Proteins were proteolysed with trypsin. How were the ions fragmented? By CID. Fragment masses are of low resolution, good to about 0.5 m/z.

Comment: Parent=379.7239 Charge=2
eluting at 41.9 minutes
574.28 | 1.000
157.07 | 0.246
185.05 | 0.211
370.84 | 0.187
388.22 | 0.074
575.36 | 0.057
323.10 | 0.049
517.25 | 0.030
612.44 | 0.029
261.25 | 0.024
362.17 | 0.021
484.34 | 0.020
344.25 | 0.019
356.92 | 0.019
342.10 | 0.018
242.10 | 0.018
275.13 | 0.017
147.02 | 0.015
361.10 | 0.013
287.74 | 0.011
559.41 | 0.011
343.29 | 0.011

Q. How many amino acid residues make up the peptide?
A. Length: 8 residues.

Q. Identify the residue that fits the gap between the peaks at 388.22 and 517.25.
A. The residue matching the gap of 129.03 is glutamate (E), residue mass 129.04.

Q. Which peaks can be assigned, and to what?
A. 147.02 [y(2)], 157.07 [a(2)], 185.05 [b(2)], 275.13 [y(3)], 370.84 [prec-18^2+], 388.22 [y(4)], 517.25 [y(5)], 574.28 [y(6)], 575.36 [y(6) M+1], 612.44 [b(6)]

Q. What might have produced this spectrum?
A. AIGEIKAG
Estimated confidence: 0.99
Alternative assignments: nothing close

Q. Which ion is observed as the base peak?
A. The ion at m/z 574.28 is y(6), corresponding to the last 6 residues (GEIKAG), charge 1+.